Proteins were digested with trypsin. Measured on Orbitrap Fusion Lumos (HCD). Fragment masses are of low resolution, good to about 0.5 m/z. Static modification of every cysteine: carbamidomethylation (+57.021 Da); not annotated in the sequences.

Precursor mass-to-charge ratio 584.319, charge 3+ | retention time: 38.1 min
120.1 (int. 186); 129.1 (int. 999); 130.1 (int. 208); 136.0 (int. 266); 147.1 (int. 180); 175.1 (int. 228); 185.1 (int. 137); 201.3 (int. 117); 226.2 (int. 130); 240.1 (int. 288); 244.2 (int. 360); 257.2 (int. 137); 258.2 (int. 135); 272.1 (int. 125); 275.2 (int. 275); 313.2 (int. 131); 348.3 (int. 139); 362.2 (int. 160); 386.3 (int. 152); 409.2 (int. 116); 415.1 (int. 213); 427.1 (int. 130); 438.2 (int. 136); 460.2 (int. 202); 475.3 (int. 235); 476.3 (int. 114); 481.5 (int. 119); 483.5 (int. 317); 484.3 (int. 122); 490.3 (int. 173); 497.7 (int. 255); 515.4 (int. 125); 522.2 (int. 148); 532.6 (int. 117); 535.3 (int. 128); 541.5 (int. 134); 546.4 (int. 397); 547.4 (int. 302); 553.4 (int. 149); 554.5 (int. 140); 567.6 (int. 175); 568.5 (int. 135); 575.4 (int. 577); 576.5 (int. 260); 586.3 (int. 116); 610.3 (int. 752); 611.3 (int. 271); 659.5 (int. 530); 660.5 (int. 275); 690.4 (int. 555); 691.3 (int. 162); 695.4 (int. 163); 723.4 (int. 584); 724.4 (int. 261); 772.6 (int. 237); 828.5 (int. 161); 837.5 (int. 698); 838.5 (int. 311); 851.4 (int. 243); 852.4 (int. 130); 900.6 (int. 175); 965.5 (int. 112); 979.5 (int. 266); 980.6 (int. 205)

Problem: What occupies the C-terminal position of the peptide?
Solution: K, that is, lysine.

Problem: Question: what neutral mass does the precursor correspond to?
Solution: First m/z − 1.00728, then × 3: 1749.935 Da.

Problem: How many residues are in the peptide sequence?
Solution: Residue count: 16.

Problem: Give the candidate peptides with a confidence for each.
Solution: [Acetyl]-ASHSQGIQQLLAAEKK [confident, 99%]

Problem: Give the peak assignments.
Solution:
129.1,y_1-18
147.1,y_1
201.3,b_2
275.2,y_2
362.2,b_7^2+
386.3,y_3-18
475.3,y_4
481.5,b_9-18^2+
490.3,b_9^2+
535.3,b_5-18
546.4,y_5
610.3,b_6
611.3,b_6 isotope
659.5,y_6
660.5,y_6 isotope
695.4,a_7
723.4,b_7
724.4,b_7 isotope
772.6,y_7
851.4,b_8
852.4,b_8 isotope
900.6,y_8
979.5,b_9
980.6,b_9 isotope

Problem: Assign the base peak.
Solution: Ion: y_1-18. m/z: 129.1. Corresponds to the last residue (K), charge 1+ after loss of water.

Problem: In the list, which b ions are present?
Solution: b2, b6, b7, b8 and b9.

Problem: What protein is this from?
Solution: V-type proton ATPase subunit G (A0A913X567), residues 2 to 17.

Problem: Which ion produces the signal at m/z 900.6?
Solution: The peak at m/z 900.6 is assigned to y_8, which represents the last 8 residues (QLLAAEKK), charge 1+.